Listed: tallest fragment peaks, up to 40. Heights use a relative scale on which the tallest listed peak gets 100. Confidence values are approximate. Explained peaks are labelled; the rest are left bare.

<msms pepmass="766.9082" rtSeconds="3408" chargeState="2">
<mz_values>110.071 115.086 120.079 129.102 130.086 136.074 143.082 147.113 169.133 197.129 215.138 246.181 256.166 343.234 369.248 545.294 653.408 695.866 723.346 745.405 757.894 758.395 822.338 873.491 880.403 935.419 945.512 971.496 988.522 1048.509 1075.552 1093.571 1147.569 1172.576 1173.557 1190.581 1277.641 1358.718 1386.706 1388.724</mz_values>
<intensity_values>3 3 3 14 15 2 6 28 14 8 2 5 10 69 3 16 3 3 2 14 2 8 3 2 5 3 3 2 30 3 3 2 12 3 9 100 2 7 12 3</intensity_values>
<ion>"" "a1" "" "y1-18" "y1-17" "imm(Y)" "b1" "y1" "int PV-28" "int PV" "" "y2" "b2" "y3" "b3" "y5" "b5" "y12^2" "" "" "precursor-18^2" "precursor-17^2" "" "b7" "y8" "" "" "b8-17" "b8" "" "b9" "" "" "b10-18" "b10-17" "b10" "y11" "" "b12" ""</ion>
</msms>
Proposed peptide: (carb)-VLIQRGYDSDPVK
Est. probability: 99%
Modified residues: carbamylation on the N-terminus; Formula: C67H109N19O22; Calculated monoisotopic mass: 1531.7995 Da; Precursor mass error: +1.6 ppm; Bonds covered: 10 of 12; Protein match: DNA topoisomerase 2-alpha (TOP2A, P11388); Protein positions: 1076-1088; Precursor neutral mass: 1531.802 Da

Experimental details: Species sampled: Homo sapiens. Sample details: strain: U2OS; treatment: hydroxyurea; time: 24 h; extract: His10-SUMO-2 conjugate purification (denaturing). Cleaved with trypsin. Fragment ions were generated by HCD.